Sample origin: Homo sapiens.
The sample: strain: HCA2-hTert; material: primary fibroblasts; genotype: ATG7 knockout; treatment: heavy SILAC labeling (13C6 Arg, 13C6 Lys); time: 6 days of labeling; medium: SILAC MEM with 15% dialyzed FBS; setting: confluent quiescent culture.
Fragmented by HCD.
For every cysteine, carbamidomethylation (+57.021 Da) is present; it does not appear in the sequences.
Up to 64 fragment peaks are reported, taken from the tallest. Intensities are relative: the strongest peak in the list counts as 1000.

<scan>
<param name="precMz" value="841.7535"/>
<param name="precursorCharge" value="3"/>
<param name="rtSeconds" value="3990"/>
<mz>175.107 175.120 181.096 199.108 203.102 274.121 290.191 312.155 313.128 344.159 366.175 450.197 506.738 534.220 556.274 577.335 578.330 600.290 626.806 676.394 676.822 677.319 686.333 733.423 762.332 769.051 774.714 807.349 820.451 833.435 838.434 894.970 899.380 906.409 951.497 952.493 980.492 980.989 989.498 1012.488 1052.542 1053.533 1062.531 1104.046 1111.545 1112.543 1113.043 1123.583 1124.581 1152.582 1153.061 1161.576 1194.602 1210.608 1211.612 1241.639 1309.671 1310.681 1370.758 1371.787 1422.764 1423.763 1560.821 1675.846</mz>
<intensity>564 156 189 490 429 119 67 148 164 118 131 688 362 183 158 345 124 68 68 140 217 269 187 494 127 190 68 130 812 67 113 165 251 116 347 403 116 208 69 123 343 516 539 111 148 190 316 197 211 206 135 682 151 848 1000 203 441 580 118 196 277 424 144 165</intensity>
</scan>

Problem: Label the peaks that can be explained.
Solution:
- 175.120: y1 +R
- 577.335: y5
- 676.394: y6 +V
- 733.423: y7 +G
- 820.451: y8 +S
- 951.497: y9 +M
- 1052.542: y10 +T
- 1123.583: y11 +A
- 1210.608: y12 +S
- 1309.671: y13 +V
- 1422.764: y14 +L
- 980.492: y19(2+)
- 1112.543: y21(2+) +TY
- 1211.612: y23(2+) +TP
- 203.102: b2 +TT
- 1053.533: y20-17(2+)
- 1104.046: y21-17(2+)
- 1152.582: y22-17(2+)
- 175.107: a2
- 181.096: int. TP-18
- 199.108: int. TP
- 366.175: int. LN(deam)H
- 534.220: int. PTYGD
- 952.493: y9 13C
- 980.989: y19(2+) 13C
- 1113.043: y21(2+) 13C
- 1124.581: y11 13C
- 1310.681: y13 13C
- 1423.763: y14 13C

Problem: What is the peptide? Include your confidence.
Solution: TTPTYGDLN(deam)HLVSATMSGVTTSLR
Est. probability: 95%
Next best: none close

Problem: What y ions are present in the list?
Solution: y1, y5, y6, y7, y8, y9, y10, y11, y12, y13, y14, y19, y21 and y23.

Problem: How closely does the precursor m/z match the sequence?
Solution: Against the calculated m/z of 841.7514, the error is +2.5 ppm.

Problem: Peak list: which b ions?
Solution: b2.